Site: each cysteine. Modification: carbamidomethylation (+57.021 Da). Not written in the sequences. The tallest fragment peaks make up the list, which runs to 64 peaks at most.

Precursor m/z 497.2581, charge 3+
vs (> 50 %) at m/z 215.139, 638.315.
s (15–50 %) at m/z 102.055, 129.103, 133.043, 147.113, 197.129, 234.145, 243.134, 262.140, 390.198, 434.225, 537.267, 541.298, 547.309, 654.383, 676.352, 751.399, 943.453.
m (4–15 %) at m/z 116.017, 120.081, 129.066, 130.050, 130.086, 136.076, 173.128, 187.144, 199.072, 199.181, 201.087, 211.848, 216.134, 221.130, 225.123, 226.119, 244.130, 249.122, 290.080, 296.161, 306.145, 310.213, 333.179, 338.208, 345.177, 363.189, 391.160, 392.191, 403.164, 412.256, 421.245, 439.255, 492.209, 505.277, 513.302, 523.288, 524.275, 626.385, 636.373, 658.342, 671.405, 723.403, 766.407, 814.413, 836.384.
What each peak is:
m/z 147.113: y1 +K
m/z 234.145: y2 +S
m/z 363.189: y3 +E
m/z 434.225: y4 +A
m/z 547.309: y5 +I
m/z 676.352: y6 +E
m/z 836.384: y7 +C
m/z 412.256: b4
m/z 541.298: b5 +E
m/z 654.383: b6 +L
m/z 814.413: b7 +C
m/z 943.453: b8 +E
m/z 129.103: y1-H2O
m/z 130.086: y1-NH3
m/z 216.134: y2-H2O
m/z 345.177: y3-H2O
m/z 658.342: y6-H2O
m/z 523.288: b5-H2O
m/z 524.275: b5-NH3
m/z 636.373: b6-H2O
m/z 513.302: a5
m/z 626.385: a6
m/z 403.164: internal-ELC
m/z 102.055: imm E
m/z 133.043: imm C(cam)
Ranking:
- [Delta:H(2)C(2)]-KGSLELCEIAESK: likely, 70%
Precursor neutral mass: 1488.752 Da

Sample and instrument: The sample comes from Clostridioides difficile 630. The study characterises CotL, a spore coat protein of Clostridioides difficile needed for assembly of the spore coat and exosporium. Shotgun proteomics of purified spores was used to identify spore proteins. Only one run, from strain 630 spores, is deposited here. Sample conditions: strain: 630; material: spores; extract: total spore proteins, urea 8 M. The enzyme used for digestion was trypsin. Fragmentation by HCD; spectra measured on Q Exactive HF.